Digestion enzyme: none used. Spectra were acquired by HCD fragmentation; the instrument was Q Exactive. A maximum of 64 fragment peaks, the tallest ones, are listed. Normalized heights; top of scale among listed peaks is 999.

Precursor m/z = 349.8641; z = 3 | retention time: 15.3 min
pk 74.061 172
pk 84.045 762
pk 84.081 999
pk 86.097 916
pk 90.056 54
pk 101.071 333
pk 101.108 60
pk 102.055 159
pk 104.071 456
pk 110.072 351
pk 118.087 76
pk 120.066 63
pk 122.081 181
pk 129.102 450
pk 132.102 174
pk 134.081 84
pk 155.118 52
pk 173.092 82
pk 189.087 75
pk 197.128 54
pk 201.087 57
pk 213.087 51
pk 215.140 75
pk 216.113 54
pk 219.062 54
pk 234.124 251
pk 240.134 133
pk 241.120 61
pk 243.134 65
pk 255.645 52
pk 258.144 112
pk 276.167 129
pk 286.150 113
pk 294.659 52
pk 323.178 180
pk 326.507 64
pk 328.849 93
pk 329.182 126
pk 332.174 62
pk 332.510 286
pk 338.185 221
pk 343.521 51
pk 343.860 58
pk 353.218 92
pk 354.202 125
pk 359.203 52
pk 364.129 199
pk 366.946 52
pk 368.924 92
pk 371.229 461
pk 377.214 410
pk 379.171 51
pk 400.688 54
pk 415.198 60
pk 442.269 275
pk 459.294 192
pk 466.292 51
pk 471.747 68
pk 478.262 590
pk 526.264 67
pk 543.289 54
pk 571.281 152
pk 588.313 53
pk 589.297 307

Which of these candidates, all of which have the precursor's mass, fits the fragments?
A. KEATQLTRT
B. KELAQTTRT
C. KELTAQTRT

B fits best. Compare the matched b and y ions: 5 for A, 7 for B and 5 for C.

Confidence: 99%
Fragment assignments:
Imm-T: 74.06
Imm-E-H2O: 84.05
Imm-K-NH3: 84.08
Imm-L/I: 86.10
Imm-Q: 101.07
a1: 101.11
y1-H2O: 102.06
y1: 120.07
b2-H2O: 240.13
b2-NH3: 241.12
b2: 258.14
y2: 276.17
y5-H2O²⁺: 294.66
precursor-H2O³⁺: 343.86
b3-H2O: 353.22
b3-NH3: 354.20
y3-H2O: 359.20
b3: 371.23
y3: 377.21
b4: 442.27
y4: 478.26
y5-H2O: 588.31
y5-NH3: 589.30